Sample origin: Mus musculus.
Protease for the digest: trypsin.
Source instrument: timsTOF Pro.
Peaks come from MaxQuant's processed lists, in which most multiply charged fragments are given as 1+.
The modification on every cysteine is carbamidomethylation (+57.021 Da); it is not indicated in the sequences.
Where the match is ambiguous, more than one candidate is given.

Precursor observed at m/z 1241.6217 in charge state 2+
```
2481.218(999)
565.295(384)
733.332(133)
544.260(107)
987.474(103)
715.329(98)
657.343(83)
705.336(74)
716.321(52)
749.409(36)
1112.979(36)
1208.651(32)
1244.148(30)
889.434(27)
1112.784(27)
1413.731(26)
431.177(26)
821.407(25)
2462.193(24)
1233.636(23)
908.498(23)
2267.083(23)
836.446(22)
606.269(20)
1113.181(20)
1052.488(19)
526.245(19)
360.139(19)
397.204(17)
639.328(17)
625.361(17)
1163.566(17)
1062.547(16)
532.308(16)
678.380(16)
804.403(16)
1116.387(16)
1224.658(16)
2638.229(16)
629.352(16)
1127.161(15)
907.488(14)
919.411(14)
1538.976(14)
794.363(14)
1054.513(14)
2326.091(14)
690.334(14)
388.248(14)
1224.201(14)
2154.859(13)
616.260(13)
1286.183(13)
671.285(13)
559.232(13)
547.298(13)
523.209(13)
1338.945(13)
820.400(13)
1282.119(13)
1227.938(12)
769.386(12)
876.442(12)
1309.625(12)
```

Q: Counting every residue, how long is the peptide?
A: 23 amino acid residues.

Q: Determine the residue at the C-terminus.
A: That is lysine (K).

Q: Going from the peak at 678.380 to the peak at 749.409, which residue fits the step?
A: Taking the difference yields 71.029, in agreement with alanine (A), residue mass 71.037.

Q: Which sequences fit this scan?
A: TEEAIIYSYGFSTIASAIPAYSK
Estimated probability: 0.99

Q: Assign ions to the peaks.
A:
ion	m/z
y5	565.30
b5	544.26
b6	657.34
y7	749.41
y12	1208.65
b8-18	889.43
b4	431.18
y8	836.45
b9-18	1052.49
b5-18	526.25
b3	360.14
y3	397.20
b6-18	639.33
y6	678.38
a6	629.35
y9	907.49
b7	820.40

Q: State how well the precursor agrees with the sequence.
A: Theoretical m/z 1241.6230; mass error -1.1 ppm.

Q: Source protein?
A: Serine palmitoyltransferase 1 (Sptlc1, O35704), residues 158 to 180.